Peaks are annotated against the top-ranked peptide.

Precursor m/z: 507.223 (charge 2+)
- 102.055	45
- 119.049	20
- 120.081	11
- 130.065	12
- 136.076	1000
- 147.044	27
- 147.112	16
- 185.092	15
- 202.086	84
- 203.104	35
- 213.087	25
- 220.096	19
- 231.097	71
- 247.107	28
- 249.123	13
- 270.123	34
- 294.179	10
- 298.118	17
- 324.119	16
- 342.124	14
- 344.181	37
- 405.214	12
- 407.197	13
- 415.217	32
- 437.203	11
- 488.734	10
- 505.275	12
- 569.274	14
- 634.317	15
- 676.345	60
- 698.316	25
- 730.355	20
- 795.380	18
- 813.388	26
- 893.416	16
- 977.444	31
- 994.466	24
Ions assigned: y1 +K (147.112) | y2 +F (294.179) | y4 +M[+15.9949]Q (569.274) | y5 +E (698.316) | y3-17 (405.214) | y4-64 (505.275) | y5-64 (634.317) | b2-18 (298.118) | a1 (102.055) | Imm-F (120.081)
Sequence: EWEM[+15.9949]QFK
How sure: 90%
PTMs: oxidation on M4 | Formula: C46H64N10O14S | Theoretical neutral mass: 1012.4324 Da | Bonds covered: 4 of 6 | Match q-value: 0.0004 | Measured neutral mass: 1012.431 Da | Order not fixed by the main ion series: E1-W2, M4-Q5

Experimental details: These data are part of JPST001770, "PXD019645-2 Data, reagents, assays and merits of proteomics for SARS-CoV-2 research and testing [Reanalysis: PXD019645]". Protease: trypsin. Instrument: Orbitrap Fusion Lumos.